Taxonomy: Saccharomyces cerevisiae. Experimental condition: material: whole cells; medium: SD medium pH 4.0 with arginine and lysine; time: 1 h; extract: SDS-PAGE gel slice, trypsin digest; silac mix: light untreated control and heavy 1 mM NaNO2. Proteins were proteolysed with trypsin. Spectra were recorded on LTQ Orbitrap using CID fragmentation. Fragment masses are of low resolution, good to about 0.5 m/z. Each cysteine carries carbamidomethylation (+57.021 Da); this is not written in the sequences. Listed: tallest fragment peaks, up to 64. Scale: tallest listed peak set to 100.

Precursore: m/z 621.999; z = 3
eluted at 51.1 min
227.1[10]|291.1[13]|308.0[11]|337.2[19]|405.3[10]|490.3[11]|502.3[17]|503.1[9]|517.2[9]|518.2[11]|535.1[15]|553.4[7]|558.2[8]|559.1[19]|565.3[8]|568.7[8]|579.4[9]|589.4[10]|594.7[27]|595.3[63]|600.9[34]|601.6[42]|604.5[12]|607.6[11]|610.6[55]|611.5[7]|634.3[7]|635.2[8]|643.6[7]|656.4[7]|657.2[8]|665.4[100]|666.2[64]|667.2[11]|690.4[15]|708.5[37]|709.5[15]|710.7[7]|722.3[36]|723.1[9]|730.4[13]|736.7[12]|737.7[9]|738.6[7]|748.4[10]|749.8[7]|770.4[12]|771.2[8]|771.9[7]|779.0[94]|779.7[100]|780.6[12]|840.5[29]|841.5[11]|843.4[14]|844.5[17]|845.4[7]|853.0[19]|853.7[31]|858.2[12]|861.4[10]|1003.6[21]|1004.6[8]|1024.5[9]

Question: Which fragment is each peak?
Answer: 308.0: b2+, 337.2: y3+, 502.3: y8++, 517.2: b4-H2O+, 518.2: b4-NH3+, 535.1: b4+, 559.1: y9++, 579.4: y5+, 634.3: b5+, 643.6: b10++, 656.4: y11-H2O++, 665.4: y11++, 690.4: y6-H2O+, 708.5: y6+, 709.5: y6+ M+1, 722.3: y12++, 779.0: y13++, 840.5: y7+, 841.5: y7+ M+1, 861.4: b7+, 1003.6: y8+, 1004.6: y8+ M+1, 1024.5: b8+

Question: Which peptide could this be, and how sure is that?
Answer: CM(+15.99)NIVNIYK(+4.03)ELESVK(+4.03) - almost certain, 99%

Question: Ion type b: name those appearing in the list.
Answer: b2, b4, b5, b7, b8 and b10.